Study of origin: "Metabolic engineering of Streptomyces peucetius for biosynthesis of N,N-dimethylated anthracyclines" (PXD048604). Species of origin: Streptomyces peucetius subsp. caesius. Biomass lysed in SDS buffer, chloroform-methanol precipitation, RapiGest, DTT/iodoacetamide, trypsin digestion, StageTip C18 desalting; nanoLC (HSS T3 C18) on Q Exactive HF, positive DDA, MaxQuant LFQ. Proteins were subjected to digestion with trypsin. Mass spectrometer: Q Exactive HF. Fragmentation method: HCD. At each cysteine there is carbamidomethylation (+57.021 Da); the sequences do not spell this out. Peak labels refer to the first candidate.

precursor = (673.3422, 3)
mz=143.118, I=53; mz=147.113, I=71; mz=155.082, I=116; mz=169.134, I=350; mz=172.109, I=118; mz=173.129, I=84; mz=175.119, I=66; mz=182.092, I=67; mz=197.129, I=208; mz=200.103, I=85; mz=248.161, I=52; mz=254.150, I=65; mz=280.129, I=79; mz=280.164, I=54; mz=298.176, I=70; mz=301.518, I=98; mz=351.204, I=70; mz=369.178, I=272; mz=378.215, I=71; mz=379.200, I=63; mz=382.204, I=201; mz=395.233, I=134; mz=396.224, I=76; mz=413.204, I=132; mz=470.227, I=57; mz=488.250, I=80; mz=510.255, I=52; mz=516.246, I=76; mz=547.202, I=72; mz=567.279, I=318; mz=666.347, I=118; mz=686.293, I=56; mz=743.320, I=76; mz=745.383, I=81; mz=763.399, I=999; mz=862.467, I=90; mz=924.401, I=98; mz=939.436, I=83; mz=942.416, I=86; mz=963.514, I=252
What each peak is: y1 +K 147.11; y2 +T 248.16; y3 +F 395.23; y4 +D 510.26; y5 +G 567.28; y6 +V 666.35; y7 +P 763.40; y7++ 382.20; y8 +V 862.47; y9 +T 963.51; b2 +QA 200.10; b4 +PV 396.22; b10 942.42; y7-H2O 745.38; b2-H2O 182.09; b3-NH3 280.13; b4-H2O 378.22; b4-NH3 379.20; b10-H2O 924.40; a2 172.11; PV-CO internal 169.13; PV internal 197.13; PVG internal 254.15; PVT-H2O internal 280.16; PVT internal 298.18; PVGD internal 369.18; PVTD internal 413.20; PVGDF internal 516.25
Suggested sequence: QAPVTDTGDGITVPVGDFTK
Match confidence: confident
Next best: -
Modifications: none; Chemical formula: C88H140N22O32; Calculated mass: 2017.0004 Da; Precursor error: +2.2 ppm; Share of listed intensity explained: 83%; Backbone bonds with an ion: 12 of 19; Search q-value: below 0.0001; Measured neutral mass: 2017.005 Da; Order taken from the database: Q1-A2, P3-V4, T5-G10